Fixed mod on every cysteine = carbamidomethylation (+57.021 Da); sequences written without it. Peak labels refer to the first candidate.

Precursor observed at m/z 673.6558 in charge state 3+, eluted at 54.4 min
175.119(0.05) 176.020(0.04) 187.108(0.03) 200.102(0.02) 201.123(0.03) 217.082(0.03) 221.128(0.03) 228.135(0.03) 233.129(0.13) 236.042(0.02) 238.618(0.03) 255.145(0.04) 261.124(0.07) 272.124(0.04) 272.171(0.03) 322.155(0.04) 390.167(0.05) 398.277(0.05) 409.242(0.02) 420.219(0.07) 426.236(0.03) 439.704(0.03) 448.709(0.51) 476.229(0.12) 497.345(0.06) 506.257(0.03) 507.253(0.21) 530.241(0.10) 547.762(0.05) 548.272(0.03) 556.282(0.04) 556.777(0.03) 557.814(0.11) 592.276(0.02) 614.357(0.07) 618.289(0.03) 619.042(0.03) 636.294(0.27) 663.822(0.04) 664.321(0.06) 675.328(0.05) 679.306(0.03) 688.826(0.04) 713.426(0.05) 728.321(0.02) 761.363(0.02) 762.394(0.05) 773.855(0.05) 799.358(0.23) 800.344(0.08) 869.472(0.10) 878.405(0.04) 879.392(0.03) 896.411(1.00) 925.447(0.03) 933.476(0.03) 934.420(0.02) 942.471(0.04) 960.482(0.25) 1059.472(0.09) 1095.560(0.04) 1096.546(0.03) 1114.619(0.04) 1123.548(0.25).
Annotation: y1 = 175.119, y4 = 420.219, y5 = 507.253, y6 = 636.294, y7 = 799.358, y8 = 896.411, y8++ = 448.709, y9 = 1059.472, y9++ = 530.241, b4 = 398.277, b5 = 497.345, b7 = 713.426, b9 = 960.482, b10 = 1123.548, y6-H2O = 618.289, y8-H2O = 878.405, y8-NH3 = 879.392, y8-H2O++ = 439.704, b9-H2O = 942.471, internal VS = 187.108, internal SE = 217.082, internal YP-CO = 233.129, internal YP = 261.124, internal PYE = 390.167
Shortlist:
1. KIGVVSESCYPYESGSTR (confidence 0.99)
Mods: only the fixed ones
Formula: C86H135N23O31S
Theoretical neutral mass: 2017.9415 Da
Explained intensity: 69%
Cleavages seen: 10 of 17
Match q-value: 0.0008
Protein match: Peptidase (WBGene00099287, A0A2A6BVJ8)
Location: 269-286
Protein's organism: Pristionchus pacificus

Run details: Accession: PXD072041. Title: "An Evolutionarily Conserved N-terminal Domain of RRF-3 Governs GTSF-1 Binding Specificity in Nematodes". The study covers Caenorhabditis briggsae and Pristionchus pacificus. For digestion, trypsin was used. Spectra were acquired by HCD fragmentation; the instrument was Q Exactive Plus.